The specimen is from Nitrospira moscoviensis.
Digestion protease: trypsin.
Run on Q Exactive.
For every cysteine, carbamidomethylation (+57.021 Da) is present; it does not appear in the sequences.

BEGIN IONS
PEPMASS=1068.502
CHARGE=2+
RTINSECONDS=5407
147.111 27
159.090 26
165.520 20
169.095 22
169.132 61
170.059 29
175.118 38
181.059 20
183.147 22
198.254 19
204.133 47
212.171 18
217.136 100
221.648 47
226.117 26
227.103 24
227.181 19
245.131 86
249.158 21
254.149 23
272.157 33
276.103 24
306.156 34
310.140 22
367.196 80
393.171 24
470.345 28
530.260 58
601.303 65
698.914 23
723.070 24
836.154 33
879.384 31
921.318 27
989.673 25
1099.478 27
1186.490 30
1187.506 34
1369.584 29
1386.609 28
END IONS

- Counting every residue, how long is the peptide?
  19 residues in total.

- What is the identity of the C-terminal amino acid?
  Lysine, i.e. K.

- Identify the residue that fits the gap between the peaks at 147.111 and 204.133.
  The separation is 57.022, consistent with glycine (G) at residue mass 57.021.

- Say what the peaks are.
  y1 147.111
y2 204.133
y3 367.196
y4 530.260
y5 601.303
y7 879.384
y9 1099.478
y10 1186.490
y12 1386.609
b2 245.131
y12-NH3 1369.584
a2 217.136
internal LGT-H2O 254.149
internal LGT 272.157

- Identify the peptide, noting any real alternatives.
  IMLGTYALSSGYYDAYYGK 0.99